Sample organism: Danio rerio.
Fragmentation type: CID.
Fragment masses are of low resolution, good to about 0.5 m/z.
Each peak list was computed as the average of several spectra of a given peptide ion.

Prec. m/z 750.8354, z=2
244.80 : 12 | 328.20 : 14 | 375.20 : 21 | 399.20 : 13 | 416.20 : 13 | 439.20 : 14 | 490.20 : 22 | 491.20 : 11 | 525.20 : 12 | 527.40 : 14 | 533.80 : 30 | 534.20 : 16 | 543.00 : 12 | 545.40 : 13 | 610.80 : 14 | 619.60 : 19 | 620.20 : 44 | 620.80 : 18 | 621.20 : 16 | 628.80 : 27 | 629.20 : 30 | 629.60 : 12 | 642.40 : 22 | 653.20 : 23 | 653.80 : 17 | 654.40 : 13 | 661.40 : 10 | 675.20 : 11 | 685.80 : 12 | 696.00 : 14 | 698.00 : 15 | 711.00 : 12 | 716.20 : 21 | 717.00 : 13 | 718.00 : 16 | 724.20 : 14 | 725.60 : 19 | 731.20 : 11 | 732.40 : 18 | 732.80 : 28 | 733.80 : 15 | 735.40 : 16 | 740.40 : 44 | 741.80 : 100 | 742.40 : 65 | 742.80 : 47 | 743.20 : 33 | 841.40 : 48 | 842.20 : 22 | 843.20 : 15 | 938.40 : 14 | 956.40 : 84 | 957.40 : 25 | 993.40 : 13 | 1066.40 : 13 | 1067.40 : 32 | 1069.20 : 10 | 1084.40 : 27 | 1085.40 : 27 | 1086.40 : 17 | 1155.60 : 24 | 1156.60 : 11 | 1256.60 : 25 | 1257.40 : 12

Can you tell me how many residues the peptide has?
Its length is 13 residues.

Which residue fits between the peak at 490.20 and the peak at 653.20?
The spacing comes out at 163.00. That corresponds to tyrosine (Y), residue mass 163.06.

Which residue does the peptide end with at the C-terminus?
Residue: arginine (R).

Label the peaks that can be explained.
[(375.20, "y3"), (490.20, "y4"), (653.20, "y5"), (740.40, "y6"), (841.40, "y7"), (956.40, "y8"), (1084.40, "y9"), (543.00, "y9^2"), (1155.60, "y10"), (1256.60, "y11"), (629.20, "y11^2"), (545.40, "b5"), (938.40, "y8-18"), (1066.40, "y9-18"), (1067.40, "y9-17"), (328.20, "b3-18"), (399.20, "b4-18"), (527.40, "b5-18"), (642.40, "b6-18"), (993.40, "b9-18"), (741.80, "parent-18^2"), (957.40, "y8 13C"), (1156.60, "y10 13C"), (1257.40, "y11 13C")]

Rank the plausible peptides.
MLTAQDTSYDEAR [almost certain]